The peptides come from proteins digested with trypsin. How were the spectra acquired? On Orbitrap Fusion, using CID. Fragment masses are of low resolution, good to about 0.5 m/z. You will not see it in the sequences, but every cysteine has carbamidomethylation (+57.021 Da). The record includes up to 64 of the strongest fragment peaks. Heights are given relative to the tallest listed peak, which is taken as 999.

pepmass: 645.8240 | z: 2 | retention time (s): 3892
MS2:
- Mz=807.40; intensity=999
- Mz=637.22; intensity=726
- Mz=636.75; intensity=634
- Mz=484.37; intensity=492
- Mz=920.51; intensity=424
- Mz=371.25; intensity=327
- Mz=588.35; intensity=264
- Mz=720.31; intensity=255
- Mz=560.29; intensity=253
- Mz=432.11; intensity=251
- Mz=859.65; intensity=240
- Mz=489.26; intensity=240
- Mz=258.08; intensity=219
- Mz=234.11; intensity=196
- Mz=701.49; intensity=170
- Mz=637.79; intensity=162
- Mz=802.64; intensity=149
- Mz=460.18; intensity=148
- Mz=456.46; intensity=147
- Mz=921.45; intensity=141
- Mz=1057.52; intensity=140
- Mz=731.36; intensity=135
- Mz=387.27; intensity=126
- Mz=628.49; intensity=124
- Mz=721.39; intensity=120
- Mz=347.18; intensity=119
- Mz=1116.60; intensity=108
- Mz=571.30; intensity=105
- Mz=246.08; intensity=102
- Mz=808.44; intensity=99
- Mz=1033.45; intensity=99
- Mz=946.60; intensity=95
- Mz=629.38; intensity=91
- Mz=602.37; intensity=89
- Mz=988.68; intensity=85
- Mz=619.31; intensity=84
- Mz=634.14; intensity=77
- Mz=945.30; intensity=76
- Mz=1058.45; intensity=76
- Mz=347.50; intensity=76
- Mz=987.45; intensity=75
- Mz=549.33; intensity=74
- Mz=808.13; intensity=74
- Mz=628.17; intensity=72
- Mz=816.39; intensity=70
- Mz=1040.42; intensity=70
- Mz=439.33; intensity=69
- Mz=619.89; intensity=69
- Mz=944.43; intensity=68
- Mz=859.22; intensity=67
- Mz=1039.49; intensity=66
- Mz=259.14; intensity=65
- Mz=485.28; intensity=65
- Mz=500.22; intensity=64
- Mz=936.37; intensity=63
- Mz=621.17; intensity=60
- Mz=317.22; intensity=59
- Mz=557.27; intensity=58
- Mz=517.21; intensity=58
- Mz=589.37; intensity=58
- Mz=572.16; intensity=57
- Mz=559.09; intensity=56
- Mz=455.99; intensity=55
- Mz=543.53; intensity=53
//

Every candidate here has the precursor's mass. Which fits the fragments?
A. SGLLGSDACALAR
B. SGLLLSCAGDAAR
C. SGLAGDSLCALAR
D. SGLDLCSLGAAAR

SGLLLSCAGDAAR, choice B. Matched b and y ion counts: 10 for A, 19 for B, 8 for C and 8 for D.

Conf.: 99%
Identified fragments:
y2 246.08
b3 258.08
y3 317.22
b4 371.25
y4 432.11
b5 484.37
b5 M+1 485.28
y5 489.26
y10 2+ 517.21
y6 560.29
b6 571.30
y12 2+ 602.37
precursor-H2O 2+ 637.22
y7 720.31
y7 M+1 721.39
b7 731.36
y8 807.40
y9 920.51
y9 M+1 921.45
y10 1033.45
b12 1116.60